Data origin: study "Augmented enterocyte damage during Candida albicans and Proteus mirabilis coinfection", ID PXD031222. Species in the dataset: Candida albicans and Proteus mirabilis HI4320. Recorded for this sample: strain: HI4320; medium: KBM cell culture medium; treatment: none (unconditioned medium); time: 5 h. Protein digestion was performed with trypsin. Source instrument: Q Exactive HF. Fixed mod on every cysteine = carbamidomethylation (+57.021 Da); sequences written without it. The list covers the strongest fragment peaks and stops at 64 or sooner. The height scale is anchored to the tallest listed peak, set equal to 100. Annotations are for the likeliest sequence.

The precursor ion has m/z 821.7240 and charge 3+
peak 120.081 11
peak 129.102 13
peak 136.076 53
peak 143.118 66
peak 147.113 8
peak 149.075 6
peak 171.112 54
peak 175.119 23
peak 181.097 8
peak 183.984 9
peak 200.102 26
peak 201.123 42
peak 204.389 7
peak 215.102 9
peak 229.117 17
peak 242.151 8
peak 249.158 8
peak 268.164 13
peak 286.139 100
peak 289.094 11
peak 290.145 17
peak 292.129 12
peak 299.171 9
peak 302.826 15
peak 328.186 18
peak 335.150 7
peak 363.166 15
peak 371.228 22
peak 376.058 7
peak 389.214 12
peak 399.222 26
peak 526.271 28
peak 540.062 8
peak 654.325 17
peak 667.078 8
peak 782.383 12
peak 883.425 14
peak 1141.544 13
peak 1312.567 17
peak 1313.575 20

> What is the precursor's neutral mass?
2462.150 Da; that is (m/z − 1.00728) times 3.

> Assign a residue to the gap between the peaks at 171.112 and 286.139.
A gap of 115.027 fits aspartate (D), residue mass 115.027.

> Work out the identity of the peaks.
136.08 is immonium Y, 143.12 is a2, 171.11 is b2, 175.12 is y1, 200.10 is int(AQ), 201.12 is int(DI-CO), 215.10 is int(VD), 229.12 is int(DI), 286.14 is b3, 290.15 is y2, 292.13 is int(QY), 299.17 is int(VAQ), 328.19 is int(VDI), 363.17 is int(AQY), 371.23 is a4, 389.21 is y3, 399.22 is b4, 526.27 is y4, 654.33 is y5, 782.38 is y6, 883.43 is y7, 1312.57 is y11, 1313.58 is y11 13C

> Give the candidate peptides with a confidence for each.
AVDIVAQYYQGDEQTQQHVDR
ID confidence: almost certain

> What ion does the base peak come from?
The ion at m/z 286.139 is b3, corresponding to the first 3 residues (AVD), charge 1+.

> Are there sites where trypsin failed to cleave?
No.

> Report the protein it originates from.
N-acetyl-D-glucosamine kinase (PMI3095, B4F0Q9, Proteus mirabilis), residues 208 to 228.